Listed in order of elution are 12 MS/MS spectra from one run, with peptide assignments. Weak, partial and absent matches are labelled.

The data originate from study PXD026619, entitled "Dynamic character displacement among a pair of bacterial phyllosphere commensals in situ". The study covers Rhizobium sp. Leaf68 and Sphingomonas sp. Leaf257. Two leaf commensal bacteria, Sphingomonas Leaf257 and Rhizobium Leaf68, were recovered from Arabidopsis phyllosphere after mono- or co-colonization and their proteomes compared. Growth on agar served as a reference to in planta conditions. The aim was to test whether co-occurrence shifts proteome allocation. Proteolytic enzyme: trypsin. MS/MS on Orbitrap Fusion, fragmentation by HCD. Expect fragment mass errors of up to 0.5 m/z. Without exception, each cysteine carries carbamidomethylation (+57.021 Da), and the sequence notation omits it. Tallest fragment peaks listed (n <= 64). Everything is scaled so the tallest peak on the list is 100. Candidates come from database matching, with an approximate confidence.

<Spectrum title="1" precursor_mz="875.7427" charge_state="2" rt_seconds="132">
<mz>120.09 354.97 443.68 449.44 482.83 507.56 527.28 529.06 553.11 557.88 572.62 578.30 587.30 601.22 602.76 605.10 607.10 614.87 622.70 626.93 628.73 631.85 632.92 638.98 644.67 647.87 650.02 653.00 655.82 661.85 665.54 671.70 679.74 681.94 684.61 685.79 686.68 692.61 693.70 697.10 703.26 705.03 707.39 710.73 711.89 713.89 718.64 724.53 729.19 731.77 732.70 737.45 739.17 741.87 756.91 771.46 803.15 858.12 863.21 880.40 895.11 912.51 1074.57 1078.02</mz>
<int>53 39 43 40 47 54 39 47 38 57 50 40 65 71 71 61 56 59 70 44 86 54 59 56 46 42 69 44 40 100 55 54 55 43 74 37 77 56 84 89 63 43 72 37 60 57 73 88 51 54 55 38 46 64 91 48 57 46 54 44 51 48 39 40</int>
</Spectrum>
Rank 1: no reliable match

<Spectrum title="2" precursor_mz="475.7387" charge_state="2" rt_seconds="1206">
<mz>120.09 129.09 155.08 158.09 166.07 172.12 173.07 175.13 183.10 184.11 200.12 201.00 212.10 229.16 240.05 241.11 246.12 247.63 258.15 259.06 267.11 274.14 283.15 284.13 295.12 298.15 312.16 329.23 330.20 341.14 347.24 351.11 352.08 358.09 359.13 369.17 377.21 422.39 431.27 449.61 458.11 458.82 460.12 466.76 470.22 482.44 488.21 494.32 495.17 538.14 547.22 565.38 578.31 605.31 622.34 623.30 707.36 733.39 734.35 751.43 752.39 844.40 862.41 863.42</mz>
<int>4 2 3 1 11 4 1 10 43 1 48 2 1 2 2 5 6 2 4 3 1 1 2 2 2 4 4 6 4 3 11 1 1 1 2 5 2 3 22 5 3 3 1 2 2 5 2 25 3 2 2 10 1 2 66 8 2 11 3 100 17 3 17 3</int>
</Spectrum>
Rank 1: unassigned

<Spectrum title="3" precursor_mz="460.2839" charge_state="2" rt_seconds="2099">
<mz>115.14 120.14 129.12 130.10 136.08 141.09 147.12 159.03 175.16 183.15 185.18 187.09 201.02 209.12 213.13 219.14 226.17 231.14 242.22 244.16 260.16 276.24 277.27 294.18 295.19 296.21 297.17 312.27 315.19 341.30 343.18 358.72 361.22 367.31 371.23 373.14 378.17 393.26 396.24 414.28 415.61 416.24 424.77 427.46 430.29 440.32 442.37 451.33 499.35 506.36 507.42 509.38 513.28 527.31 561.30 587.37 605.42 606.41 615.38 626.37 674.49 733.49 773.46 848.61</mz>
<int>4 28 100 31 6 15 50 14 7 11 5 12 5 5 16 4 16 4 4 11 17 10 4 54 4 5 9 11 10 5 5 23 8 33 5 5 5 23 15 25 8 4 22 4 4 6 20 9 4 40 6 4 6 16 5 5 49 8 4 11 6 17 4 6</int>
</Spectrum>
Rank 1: ADKVIVFK, 98%
Calculated monoisotopic mass: 918.5539 Da | Order not shown by the fragments: none
Peak identities:
  129.12 y1-H2O
  294.18 y2
  147.12 y1
  605.42 y5
  506.36 y4
  367.31 y6++
  120.14 imm(F)
  414.28 b4
  393.26 y3
  424.77 y7++
  733.49 y6
  527.31 b5
  396.24 b4-H2O
  159.03 a2
  187.09 b2
  626.37 b6
  276.24 y2-H2O
  315.19 b3
  297.17 b3-H2O
  451.33 parent-H2O++
  606.41 y5 M+1
  507.42 y4 M+1
  848.61 y7
  587.37 y5-H2O
  499.35 a5
  773.46 b7
  509.38 b5-H2O

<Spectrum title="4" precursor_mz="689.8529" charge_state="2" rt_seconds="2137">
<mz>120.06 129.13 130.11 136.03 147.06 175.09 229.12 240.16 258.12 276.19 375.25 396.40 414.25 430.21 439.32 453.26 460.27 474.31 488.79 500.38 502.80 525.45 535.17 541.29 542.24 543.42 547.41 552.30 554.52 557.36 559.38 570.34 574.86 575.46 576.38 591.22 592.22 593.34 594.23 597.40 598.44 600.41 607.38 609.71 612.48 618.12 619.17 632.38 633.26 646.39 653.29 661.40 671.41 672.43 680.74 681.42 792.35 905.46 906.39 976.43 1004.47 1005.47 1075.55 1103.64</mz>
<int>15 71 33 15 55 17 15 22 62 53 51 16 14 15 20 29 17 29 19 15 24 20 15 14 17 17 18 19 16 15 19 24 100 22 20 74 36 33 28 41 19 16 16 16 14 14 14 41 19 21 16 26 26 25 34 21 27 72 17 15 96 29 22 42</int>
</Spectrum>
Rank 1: DDGNRAYIVVEK, 95%
Calculated monoisotopic mass: 1377.6888 Da | Order not shown by the fragments: G3-Y7
Peak identities:
  574.86 y10++
  1004.47 b9
  905.46 b8
  129.13 y1-H2O
  258.12 y2-H2O
  147.06 y1
  276.19 y2
  375.25 y3
  1103.64 b10
  632.38 y11++
  680.74 parent-H2O++
  1005.47 b9 M+1
  474.31 y4
  792.35 b7
  570.34 y5-NH3
  1075.55 a10
  906.39 b8 M+1
  136.03 imm(Y)
  541.29 b5-NH3

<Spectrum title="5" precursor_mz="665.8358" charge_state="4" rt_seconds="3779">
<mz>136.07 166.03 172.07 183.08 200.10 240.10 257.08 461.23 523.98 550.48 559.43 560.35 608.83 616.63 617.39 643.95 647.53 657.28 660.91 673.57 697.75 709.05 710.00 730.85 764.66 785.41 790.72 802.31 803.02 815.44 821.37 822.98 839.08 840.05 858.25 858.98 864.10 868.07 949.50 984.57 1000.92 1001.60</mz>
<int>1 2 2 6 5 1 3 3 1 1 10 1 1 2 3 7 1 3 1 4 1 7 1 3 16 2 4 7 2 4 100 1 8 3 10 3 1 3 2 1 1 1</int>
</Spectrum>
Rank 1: AQGLTVREEPYAIDQWRADAASGR, 99%
Calculated monoisotopic mass: 2659.3103 Da | Order not shown by the fragments: A1-Q2, V6-E9, I13-D14, Q15-D19, A20-R24
Peak identities:
  821.37 y22+++
  764.66 y20+++
  858.25 y23-NH3+++ or y23-H2O+++
  559.43 y10++
  839.08 y15++
  802.31 y21+++
  709.05 y13++
  183.08 b2-NH3
  200.10 b2
  790.72 y14++
  673.57 y12++
  461.23 y5
  730.85 y19+++
  257.08 b3

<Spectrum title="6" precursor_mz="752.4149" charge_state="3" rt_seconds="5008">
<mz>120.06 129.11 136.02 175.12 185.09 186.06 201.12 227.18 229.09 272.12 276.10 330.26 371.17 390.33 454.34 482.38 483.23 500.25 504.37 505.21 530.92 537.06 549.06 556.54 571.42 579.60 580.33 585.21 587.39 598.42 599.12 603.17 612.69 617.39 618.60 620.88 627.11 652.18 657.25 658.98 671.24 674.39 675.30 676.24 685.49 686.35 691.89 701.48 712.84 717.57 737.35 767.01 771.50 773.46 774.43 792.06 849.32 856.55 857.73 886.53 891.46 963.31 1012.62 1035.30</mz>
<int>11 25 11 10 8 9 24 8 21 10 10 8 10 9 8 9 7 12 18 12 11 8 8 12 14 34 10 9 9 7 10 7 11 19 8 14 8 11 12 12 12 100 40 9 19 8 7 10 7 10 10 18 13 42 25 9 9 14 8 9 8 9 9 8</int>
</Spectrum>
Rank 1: none found

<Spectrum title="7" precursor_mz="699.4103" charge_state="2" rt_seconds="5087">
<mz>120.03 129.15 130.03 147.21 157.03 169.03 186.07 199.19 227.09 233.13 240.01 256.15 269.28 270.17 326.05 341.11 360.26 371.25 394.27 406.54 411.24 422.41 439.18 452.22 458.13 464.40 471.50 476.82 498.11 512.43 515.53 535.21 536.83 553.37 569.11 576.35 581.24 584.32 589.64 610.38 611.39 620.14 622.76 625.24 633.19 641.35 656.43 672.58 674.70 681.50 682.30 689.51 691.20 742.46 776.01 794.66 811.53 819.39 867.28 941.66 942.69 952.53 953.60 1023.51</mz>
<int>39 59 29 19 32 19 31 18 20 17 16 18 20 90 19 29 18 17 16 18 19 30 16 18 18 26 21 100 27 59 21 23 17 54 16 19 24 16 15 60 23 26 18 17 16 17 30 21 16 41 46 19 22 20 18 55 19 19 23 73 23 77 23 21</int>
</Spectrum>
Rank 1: GQGTIFLAGPPLVK, 98%
Calculated monoisotopic mass: 1396.8078 Da | Order not shown by the fragments: G1-Q2, G3-I5, P10-V13
Peak identities:
  941.66 y9
  610.38 y6
  129.15 y1-H2O
  794.66 y8
  553.37 y5
  681.50 y7
  120.03 imm(F)
  186.07 b2
  611.39 y6 M+1
  471.50 y9++
  169.03 b2-NH3
  576.35 a6
  147.21 y1

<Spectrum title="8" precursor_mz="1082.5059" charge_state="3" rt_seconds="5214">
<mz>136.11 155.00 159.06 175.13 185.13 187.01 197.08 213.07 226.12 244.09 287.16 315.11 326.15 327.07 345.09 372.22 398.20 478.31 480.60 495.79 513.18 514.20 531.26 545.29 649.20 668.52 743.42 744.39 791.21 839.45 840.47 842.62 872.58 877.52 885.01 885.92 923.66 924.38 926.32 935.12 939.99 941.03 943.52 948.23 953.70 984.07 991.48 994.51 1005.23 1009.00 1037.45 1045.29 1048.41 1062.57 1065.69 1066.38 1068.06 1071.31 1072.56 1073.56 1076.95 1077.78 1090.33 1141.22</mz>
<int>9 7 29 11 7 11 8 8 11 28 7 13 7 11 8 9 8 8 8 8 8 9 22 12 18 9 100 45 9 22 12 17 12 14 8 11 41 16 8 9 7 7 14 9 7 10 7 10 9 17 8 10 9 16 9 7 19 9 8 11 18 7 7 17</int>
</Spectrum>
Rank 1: SVGATDYNGTTYFDRTNYFETVPTAALDR, 90%
Calculated monoisotopic mass: 3244.4949 Da | Order not shown by the fragments: S1-V2, T5-D6, Y7-T11, Y12-F13, R15-F19, P23-T24, A25-D28
Peak identities:
  743.42 y7
  744.39 y7 M+1
  923.66 b17-H2O++
  159.06 a2
  244.09 b3
  531.26 b6
  842.62 y8
  877.52 y15++
  943.52 y9
  315.11 b4
  545.29 y5
  226.12 b3-H2O
  175.13 y1
  187.01 b2
  372.22 y7++
  136.11 imm(Y)
  935.12 y16++
  1072.56 y10
  398.20 b5-H2O
  513.18 b6-H2O
  287.16 a4
  1090.33 y18++

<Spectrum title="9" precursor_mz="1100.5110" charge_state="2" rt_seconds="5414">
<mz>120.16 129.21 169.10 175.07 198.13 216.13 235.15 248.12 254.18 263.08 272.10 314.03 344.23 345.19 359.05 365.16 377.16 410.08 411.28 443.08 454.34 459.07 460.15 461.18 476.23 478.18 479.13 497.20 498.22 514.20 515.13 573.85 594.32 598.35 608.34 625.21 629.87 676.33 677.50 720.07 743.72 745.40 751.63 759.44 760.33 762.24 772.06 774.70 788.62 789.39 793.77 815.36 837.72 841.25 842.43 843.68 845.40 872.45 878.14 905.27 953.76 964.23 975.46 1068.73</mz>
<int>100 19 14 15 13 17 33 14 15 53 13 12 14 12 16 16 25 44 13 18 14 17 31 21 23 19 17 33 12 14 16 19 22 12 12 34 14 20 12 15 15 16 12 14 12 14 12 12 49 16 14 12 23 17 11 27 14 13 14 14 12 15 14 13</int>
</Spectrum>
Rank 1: FDFSQPVGMTADDIAEVETK, 99%
Calculated monoisotopic mass: 2199.0042 Da | Order not shown by the fragments: F1-D2, P6-D13, A15-E16, T19-K20
Peak identities:
  263.08 b2
  788.62 y15++
  410.08 b3
  625.21 b5
  235.15 a2
  497.20 b4
  377.16 y3
  476.23 y4
  676.33 y6
  789.39 y7
  248.12 y2
  498.22 b4 M+1

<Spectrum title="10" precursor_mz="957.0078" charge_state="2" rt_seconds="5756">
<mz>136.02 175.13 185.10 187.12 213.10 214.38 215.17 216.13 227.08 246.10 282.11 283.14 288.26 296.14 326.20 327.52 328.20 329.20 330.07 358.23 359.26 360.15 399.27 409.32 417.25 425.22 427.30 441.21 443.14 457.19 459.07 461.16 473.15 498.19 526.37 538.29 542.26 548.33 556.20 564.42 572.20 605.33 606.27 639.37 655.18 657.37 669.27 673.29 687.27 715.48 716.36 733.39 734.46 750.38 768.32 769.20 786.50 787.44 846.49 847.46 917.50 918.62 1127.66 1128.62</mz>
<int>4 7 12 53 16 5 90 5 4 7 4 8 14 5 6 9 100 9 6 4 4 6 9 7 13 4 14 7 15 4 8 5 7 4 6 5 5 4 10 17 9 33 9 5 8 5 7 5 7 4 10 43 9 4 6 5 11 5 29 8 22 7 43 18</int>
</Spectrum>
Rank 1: unknown

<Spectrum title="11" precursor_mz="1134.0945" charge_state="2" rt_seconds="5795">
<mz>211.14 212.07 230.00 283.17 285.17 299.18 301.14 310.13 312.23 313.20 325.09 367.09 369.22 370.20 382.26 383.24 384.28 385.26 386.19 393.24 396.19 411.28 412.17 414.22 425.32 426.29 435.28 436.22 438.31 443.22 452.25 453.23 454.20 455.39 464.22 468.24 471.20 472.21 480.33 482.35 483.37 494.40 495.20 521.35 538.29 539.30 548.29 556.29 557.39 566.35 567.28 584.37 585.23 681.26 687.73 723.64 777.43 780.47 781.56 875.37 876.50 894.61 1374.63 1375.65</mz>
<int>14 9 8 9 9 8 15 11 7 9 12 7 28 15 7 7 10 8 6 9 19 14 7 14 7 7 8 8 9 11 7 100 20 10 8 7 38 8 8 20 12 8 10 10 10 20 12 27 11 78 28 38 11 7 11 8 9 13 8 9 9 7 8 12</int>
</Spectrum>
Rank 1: TAGALGLPLVPGSDGAISDVEEAK, 90%
Calculated monoisotopic mass: 2266.1693 Da | Order not shown by the fragments: T1-G3, L9-V10, P11-I17, S18-K24
Peak identities:
  453.23 b6-H2O
  566.35 b7-H2O
  471.20 b6
  584.37 b7
  567.28 b7-H2O M+1
  556.29 a7
  454.20 b6-H2O M+1
  396.19 b5-H2O
  301.14 b4
  414.22 b5
  443.22 a6
  687.73 y14++
  585.23 b7 M+1
  777.43 y7
  875.37 b10-H2O
  283.17 b4-H2O
  1374.63 y14
  230.00 b3
  472.21 b6 M+1
  681.26 b8

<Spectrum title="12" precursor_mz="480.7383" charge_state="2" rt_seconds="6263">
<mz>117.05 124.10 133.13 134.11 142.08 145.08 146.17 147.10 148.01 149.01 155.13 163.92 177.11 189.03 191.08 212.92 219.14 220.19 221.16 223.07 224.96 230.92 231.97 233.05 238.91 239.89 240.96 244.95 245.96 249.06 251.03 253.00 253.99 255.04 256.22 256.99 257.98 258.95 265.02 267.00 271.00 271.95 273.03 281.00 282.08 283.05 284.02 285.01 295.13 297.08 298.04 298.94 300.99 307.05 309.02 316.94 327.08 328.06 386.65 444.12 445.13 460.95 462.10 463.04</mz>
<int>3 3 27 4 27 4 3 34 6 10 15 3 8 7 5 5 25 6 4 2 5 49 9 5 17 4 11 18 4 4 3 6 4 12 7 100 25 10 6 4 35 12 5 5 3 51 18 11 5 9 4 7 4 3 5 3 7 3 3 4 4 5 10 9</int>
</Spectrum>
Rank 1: none found